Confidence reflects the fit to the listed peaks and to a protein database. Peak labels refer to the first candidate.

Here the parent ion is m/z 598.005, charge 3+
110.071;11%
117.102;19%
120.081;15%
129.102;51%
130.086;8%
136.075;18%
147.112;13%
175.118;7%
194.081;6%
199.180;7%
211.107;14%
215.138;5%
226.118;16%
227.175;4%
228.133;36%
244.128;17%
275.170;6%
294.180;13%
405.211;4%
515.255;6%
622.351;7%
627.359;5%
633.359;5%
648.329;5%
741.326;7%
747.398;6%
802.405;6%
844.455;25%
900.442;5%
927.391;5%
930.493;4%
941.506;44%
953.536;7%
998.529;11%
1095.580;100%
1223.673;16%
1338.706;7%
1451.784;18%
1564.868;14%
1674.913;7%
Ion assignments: y11 1095.58, y1-H2O 129.10, y9 941.51, b2 228.13, y8 844.46, y14 1451.78, internal-DK 244.13, y12 1223.67, imm F 120.08, b2-NH3 211.11, y15 1564.87, y2 294.18, y1 147.11, y10 998.53, y1-NH3 130.09, y13 1338.71, y16-H2O 1674.91, internal-IL-CO 199.18, y7 747.40, y5 633.36, internal-IL 227.18, y3-H2O 405.21
Putative IDs:
1. VQILDKPGPPGGPIEFK	99%
Formula: C84H134N20O23
Monoisotopic mass: 1790.9931 Da
Explained intensity: 75%
Backbone bonds with an ion: 12 of 16
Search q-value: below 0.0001
Protein: Titin (Ttn, A2ASS6)
Protein positions: 28749-28765
Precursor neutral mass: 1790.993 Da

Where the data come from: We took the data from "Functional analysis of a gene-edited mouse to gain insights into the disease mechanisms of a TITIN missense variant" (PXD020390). The material is from Mus musculus. Sample conditions: material: heart. Proteolysis was carried out with trypsin. The experiment used Q Exactive as its mass spectrometer.